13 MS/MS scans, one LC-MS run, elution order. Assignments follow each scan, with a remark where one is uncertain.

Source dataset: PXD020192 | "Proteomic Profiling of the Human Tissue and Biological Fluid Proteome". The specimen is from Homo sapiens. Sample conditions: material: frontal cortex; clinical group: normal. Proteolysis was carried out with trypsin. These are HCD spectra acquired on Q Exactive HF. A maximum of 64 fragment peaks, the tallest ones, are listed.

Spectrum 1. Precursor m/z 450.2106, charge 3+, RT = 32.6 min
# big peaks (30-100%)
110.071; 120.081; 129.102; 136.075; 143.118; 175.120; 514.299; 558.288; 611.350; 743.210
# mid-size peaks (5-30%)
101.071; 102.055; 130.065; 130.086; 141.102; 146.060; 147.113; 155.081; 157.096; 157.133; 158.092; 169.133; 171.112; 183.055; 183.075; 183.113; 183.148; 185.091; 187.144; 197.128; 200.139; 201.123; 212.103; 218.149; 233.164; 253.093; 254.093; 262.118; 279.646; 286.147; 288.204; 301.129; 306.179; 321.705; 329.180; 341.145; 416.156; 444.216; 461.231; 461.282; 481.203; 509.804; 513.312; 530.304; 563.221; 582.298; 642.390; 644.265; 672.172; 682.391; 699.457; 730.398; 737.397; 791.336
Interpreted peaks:
mz,ion
147.11,y1
218.15,y2
461.23,y4
558.29,y5
279.65,y5++
563.22,b4
791.34,b6
129.10,y1-H2O
130.09,y1-NH3
200.14,y2-H2O
201.12,y2-NH3
329.18,y3-H2O
444.22,y4-NH3
341.15,internal PNE
416.16,internal YHD
481.20,internal HDLD
102.06,imm(E)
110.07,imm(H)
120.08,imm(F)
136.08,imm(Y)
Ranking:
1. FYHDLDPNEAK (99%)
Monoisotopic mass: 1347.6095 Da
Precursor mass error: +0.3 ppm
Cleavages seen: 5 of 10
Measured neutral mass: 1347.610 Da

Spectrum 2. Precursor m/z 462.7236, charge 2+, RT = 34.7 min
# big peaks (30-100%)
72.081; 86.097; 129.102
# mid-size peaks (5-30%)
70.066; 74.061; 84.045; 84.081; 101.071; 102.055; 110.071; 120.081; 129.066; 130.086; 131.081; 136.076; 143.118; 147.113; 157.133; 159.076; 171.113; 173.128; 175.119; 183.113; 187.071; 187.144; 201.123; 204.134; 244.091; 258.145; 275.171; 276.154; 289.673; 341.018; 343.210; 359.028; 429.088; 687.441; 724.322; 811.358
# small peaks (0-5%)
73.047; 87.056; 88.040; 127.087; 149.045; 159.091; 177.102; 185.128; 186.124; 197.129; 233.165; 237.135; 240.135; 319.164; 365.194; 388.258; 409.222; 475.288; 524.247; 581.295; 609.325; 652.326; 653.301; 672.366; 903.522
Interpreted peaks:
mz,ion
175.12,y1
409.22,y3
524.25,y4
653.30,y5
724.32,y6
811.36,y7
201.12,b2
183.11,b2-H2O
173.13,a2
84.05,imm(E-H2O)
86.10,imm(L/I)
88.04,imm(D)
102.06,imm(E)
120.08,imm(F)
Ranking:
1. LSAEDFSR (90%)
Monoisotopic mass: 923.4349 Da
Precursor mass error: -2.4 ppm
Cleavages seen: 6 of 7
Measured neutral mass: 923.433 Da

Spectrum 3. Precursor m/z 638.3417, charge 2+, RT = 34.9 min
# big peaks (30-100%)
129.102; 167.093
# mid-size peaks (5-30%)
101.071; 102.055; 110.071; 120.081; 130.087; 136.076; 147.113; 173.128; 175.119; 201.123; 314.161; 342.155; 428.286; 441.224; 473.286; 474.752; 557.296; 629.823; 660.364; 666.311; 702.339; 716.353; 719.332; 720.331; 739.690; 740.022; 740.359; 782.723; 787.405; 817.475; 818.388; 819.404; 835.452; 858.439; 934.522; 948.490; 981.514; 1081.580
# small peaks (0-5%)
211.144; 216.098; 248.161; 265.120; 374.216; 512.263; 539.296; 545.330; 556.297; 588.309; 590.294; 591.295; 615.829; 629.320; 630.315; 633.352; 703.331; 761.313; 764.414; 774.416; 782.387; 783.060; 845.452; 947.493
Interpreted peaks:
mz,ion
147.11,y1
248.16,y2
764.41,y7
835.45,y8
934.52,y9
1081.58,y10
342.16,b2
441.22,b3
512.26,b4
129.10,y1-H2O
130.09,y1-NH3
167.09,a1
314.16,a2
629.82,prec-NH3++
110.07,imm(H)
120.08,imm(F)
Ranking:
1. (cam)-HFVALSTNTTK (75%)
2. H(cam)FVALSTNTTK (15%)
The doubt is over which residue is modified.
Measured neutral mass: 1274.669 Da

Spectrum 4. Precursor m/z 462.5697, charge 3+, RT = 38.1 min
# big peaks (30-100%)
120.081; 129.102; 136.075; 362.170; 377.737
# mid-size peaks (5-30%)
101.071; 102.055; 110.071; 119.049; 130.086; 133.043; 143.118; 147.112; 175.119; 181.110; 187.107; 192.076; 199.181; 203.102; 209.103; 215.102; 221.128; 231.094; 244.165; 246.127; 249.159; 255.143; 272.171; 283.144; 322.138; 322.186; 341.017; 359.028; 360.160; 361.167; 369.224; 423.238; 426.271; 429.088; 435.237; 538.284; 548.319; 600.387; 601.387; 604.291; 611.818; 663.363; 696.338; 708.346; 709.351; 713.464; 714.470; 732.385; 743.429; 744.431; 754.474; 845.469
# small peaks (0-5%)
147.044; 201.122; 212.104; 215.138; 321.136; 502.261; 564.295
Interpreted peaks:
mz,ion
147.11,y1
604.29,y5
732.39,y6
845.47,y7
423.24,y7++
538.28,y9++
611.82,y10++
129.10,y1-H2O
130.09,y1-NH3
283.14,a2
101.07,imm(Q)
102.06,imm(E)
120.08,imm(F)
136.08,imm(Y)
Ranking:
1. YFTELKDDQVK (95%)
Monoisotopic mass: 1384.6874 Da
Precursor mass error: -0.1 ppm
Cleavages seen: 6 of 10
Measured neutral mass: 1384.687 Da

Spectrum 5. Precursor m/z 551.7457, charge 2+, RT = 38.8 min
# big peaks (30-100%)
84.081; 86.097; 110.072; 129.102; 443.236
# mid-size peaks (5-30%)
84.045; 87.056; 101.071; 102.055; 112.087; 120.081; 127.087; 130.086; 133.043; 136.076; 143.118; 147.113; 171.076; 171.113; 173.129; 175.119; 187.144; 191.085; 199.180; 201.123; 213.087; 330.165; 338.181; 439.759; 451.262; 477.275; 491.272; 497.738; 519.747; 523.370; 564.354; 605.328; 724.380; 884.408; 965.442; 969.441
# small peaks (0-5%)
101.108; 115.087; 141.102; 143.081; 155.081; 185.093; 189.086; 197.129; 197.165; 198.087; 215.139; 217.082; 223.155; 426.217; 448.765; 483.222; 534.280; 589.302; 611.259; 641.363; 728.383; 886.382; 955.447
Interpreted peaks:
mz,ion
175.12,y1
338.18,y2
451.26,y3
564.35,y4
724.38,y5
884.41,y6
955.45,y7
155.08,b2-CH4SO
191.09,a2
519.75,prec-CH4SO++
86.10,imm(L/I)
112.09,imm(R-NH3)
133.04,imm(C(cam))
136.08,imm(Y)
Ranking:
1. M(ox)AC(cam)C(cam)LLYR (95%)
Monoisotopic mass: 1101.4769 Da
Precursor mass error: -0.1 ppm
Cleavages seen: 7 of 7
Measured neutral mass: 1101.477 Da

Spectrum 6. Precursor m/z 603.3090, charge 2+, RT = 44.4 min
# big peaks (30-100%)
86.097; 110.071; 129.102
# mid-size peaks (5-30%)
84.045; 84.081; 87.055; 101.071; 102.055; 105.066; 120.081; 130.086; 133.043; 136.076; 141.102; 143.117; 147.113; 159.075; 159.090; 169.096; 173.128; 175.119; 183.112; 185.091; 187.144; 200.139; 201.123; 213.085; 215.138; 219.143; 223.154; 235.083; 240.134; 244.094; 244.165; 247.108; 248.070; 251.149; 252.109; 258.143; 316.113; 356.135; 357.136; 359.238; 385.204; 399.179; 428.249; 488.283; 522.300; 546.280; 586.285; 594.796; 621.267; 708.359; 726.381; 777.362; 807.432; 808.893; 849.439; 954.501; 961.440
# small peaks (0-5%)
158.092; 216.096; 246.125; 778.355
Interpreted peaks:
mz,ion
175.12,y1
708.36,y5
807.43,y6
954.50,y7
546.28,y8++
252.11,b2
399.18,b3
158.09,y1-NH3
235.08,b2-NH3
87.06,a1
594.80,prec-NH3++
84.05,imm(E-H2O)
84.08,imm(K-NH3)
102.06,imm(E)
110.07,imm(H)
120.08,imm(F)
Ranking:
1. NHFVEEFKR (99%)
Monoisotopic mass: 1204.5989 Da
Precursor mass error: +3.8 ppm
Cleavages seen: 5 of 8
Measured neutral mass: 1204.603 Da

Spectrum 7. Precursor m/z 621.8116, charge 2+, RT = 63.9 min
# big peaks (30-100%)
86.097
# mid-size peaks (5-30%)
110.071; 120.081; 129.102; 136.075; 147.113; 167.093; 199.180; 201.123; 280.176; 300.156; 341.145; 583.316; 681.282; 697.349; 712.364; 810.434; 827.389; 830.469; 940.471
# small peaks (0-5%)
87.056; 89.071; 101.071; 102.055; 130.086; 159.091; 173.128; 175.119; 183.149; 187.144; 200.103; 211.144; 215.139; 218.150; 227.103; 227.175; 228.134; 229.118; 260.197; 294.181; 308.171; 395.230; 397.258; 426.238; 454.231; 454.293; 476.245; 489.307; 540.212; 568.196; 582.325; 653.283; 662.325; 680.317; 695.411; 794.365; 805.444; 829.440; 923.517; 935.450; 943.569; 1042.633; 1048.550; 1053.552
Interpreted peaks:
mz,ion
147.11,y1
294.18,y2
395.23,y3
935.45,y7
308.17,b2
129.10,y1-H2O
130.09,y1-NH3
167.09,a1
280.18,a2
187.14,internal LT-CO
215.14,internal LT
86.10,imm(L/I)
102.06,imm(E)
110.07,imm(H)
120.08,imm(F)
136.08,imm(Y)
Ranking:
1. (cam)-HLTEYFTFK (55%)
2. H(cam)LTEYFTFK (5%)
3. anything else (40%)
The doubt is over which residue is modified.
Measured neutral mass: 1241.609 Da

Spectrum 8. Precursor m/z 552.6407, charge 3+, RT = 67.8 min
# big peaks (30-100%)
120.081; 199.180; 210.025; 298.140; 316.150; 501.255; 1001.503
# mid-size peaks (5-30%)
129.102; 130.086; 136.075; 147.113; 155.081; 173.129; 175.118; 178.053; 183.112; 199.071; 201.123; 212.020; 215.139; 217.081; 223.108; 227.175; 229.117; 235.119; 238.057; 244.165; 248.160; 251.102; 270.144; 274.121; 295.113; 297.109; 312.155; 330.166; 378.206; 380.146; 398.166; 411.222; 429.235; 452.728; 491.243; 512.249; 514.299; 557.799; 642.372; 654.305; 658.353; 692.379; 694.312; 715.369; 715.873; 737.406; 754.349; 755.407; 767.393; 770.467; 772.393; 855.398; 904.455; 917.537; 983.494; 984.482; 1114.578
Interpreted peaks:
mz,ion
147.11,y1
248.16,y2
491.24,y4
654.31,y5
767.39,y6
904.46,y7
452.73,y7++
1001.50,y8
501.26,y8++
1114.58,y9
557.80,y9++
715.37,y12++
227.18,b2
755.41,b13++
129.10,y1-H2O
130.09,y1-NH3
983.49,y8-H2O
984.48,y8-NH3
199.18,a2
173.13,internal TV-CO
183.11,internal TV-H2O
199.07,internal DT-H2O
201.12,internal TV
217.08,internal DT
229.12,internal LD
235.12,internal PH
298.14,internal DTV-H2O
312.16,internal LDT-H2O
316.15,internal DTV
330.17,internal LDT
429.24,internal LDTV
754.35,internal PHLYNE
136.08,imm(Y)
715.87,y12++ 13C
Ranking:
1. LLDTVLPHLYNETK (99%)
Monoisotopic mass: 1654.8930 Da
Precursor mass error: +4.4 ppm
Cleavages seen: 9 of 13
Measured neutral mass: 1654.900 Da

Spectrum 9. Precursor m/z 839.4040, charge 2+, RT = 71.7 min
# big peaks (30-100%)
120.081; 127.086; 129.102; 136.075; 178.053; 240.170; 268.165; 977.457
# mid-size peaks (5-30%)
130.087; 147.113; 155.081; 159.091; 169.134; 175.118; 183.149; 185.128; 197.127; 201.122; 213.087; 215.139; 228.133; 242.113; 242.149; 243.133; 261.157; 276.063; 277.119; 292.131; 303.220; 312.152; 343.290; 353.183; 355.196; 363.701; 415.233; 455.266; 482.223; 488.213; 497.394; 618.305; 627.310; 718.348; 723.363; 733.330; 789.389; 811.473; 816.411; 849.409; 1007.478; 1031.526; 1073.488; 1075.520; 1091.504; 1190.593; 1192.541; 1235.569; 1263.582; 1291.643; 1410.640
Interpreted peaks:
mz,ion
147.11,y1
618.31,y5
733.33,y6
977.46,y8
1091.50,y9
1192.54,y10
1263.58,y11
1410.64,y12
155.08,b1
268.17,b2
415.23,b3
129.10,y1-H2O
130.09,y1-NH3
1073.49,y9-H2O
127.09,a1
240.17,a2
261.16,internal LF
488.21,internal PFDQ
120.08,imm(F)
Ranking:
1. (cam)-PLFATNPFDQDVEK (80%)
2. anything else (20%)
Measured neutral mass: 1676.793 Da

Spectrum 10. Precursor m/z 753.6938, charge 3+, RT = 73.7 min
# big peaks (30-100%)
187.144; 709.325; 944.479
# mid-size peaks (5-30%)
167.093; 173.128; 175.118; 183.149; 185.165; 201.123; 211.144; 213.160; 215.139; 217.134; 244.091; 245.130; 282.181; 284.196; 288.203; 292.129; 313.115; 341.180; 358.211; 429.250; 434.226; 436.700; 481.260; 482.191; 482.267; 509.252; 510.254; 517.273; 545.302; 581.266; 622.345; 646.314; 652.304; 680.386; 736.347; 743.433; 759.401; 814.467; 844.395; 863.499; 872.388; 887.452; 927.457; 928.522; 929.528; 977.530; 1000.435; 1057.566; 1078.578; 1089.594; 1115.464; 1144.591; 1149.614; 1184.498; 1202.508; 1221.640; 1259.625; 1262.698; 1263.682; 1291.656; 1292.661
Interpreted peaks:
mz,ion
175.12,y1
288.20,y2
517.27,y4
646.31,y5
759.40,y6
887.45,y7
944.48,y8
1057.57,y9
1144.59,y10
1259.63,y11
482.19,b4
581.27,b5
652.30,b6
709.33,b7
872.39,b8
436.70,b8++
1000.44,b9
1115.46,b10
1202.51,b11
927.46,y8-NH3
1184.50,b11-H2O
167.09,a1
844.40,a8
173.13,internal SI-CO
201.12,internal SI
244.09,internal QD
292.13,internal YQ
Ranking:
1. (cam)-HSAEVAGYQDSIGQLENDLR (40%)
2. H(cam)SAEVAGYQDSIGQLENDLR (25%)
3. anything else (35%)
The doubt is over which residue is modified.
Measured neutral mass: 2258.060 Da

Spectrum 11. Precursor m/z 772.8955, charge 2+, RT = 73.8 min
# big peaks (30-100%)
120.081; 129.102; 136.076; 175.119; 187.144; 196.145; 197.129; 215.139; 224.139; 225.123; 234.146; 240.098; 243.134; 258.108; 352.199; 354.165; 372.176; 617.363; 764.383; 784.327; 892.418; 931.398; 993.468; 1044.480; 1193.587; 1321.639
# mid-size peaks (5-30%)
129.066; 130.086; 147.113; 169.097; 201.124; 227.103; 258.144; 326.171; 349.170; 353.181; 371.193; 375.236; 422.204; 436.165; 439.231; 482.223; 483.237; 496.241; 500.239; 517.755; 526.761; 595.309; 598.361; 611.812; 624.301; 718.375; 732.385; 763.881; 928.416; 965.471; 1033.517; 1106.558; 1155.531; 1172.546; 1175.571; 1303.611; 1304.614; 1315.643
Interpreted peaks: nothing assigned
Ranking: no peptide assigned
Measured neutral mass: 1543.776 Da

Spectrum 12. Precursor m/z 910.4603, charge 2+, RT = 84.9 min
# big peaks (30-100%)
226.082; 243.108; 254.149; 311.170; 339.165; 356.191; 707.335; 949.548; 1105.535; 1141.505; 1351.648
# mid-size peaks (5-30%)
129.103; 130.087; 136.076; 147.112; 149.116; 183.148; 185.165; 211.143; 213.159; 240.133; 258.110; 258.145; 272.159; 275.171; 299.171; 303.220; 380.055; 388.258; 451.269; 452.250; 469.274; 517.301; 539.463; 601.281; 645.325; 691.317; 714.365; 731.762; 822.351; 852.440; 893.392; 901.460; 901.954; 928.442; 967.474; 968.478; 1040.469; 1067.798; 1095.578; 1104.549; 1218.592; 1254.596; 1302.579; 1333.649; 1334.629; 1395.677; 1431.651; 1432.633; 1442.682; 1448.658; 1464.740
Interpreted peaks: nothing assigned
Ranking: no reliable match
Measured neutral mass: 1818.906 Da

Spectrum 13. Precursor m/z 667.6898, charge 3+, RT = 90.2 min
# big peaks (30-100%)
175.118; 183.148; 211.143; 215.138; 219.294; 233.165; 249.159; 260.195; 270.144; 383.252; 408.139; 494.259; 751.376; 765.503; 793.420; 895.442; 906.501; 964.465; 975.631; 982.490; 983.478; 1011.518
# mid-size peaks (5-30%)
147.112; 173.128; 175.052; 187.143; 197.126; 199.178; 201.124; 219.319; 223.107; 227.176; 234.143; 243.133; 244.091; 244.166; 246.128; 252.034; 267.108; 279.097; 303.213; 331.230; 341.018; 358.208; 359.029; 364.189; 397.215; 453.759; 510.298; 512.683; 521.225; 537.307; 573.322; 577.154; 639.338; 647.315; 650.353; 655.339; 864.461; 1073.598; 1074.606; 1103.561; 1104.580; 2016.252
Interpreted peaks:
mz,ion
147.11,y1
234.14,y2
397.22,y3
494.26,y4
793.42,y7
906.50,y8
453.76,y8++
510.30,y9++
895.44,b8
982.49,b9
270.14,b3-H2O
964.47,b9-H2O
Ranking:
1. SSIIHEIDSILGNKPYSK (90%)
Monoisotopic mass: 2000.0579 Da
Precursor mass error: -5.1 ppm
Cleavages seen: 8 of 17
Measured neutral mass: 2000.048 Da